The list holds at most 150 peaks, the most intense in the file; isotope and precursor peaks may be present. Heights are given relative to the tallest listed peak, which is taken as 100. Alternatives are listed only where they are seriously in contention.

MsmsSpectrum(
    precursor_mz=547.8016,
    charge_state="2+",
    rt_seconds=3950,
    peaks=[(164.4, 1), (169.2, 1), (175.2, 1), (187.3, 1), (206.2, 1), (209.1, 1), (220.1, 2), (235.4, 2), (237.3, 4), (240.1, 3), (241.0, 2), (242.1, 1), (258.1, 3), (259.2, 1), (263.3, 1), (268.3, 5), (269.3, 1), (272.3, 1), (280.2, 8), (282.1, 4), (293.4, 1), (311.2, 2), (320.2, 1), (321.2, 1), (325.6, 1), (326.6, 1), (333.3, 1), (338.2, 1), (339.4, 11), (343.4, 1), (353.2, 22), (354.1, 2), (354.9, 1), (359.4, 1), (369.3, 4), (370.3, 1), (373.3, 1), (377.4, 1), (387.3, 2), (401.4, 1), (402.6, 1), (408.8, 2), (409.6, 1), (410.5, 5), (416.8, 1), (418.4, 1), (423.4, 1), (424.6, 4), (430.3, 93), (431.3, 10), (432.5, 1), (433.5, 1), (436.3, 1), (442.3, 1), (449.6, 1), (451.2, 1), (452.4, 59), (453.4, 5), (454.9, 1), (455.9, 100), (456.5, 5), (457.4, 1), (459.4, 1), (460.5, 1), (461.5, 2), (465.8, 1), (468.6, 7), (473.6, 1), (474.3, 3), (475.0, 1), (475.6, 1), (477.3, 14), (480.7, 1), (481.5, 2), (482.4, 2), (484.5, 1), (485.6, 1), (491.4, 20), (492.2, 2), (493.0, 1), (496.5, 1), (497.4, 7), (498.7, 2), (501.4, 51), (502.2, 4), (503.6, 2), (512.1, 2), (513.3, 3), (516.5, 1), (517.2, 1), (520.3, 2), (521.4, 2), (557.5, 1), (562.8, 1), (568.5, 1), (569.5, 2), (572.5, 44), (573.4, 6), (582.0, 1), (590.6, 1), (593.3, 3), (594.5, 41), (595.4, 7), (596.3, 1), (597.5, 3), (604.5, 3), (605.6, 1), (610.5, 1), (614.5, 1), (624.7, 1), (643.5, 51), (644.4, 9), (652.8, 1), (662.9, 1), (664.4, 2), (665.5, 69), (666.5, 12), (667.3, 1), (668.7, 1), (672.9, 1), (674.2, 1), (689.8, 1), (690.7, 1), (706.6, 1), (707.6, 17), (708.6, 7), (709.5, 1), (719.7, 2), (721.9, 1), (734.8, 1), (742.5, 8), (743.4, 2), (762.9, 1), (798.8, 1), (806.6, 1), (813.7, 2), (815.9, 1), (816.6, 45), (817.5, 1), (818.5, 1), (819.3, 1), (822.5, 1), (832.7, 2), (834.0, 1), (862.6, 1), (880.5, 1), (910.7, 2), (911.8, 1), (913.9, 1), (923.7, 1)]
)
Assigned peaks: 455.9 is y10++ | 430.3 is y4 | 665.5 is b8 | 452.4 is b5 | 643.5 is y7 | 501.4 is y5 | 572.5 is y6 | 594.5 is b7 | 353.2 is b4 | 491.4 is y11++ | 666.5 is b8 13C | 431.3 is y4 13C | 644.4 is y7 13C | 742.5 is y8 | 595.4 is b7 13C | 573.4 is y6 13C | 453.4 is b5 13C | 502.2 is y5 13C | 282.1 is b3 | 910.7 is y10 | 743.4 is y8 13C | 354.1 is b4 13C | 911.8 is y10 13C
Assignment: [Acetyl]-AAPAVAAAPSAR 0.99
Elemental formula: C47H79N15O15 | Share of listed intensity explained: 69% | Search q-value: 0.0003 | Measured neutral mass: 1093.589 Da | Residues whose order the peaks leave open: P9-R12

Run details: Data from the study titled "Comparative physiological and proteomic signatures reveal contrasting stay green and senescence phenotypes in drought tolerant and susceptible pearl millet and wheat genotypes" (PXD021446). Species in the dataset: Triticum aestivum and [Pennisetum] glaucum subsp. monodii. Recorded for this sample: extract: total protein, SDS-PAGE pre-fractionated, in-gel tryptic digest. Proteolysis was carried out with trypsin. Instrument: LTQ Orbitrap Elite (fragmentation by CID). Fragments were measured at unit resolution, so match them within 0.5 m/z.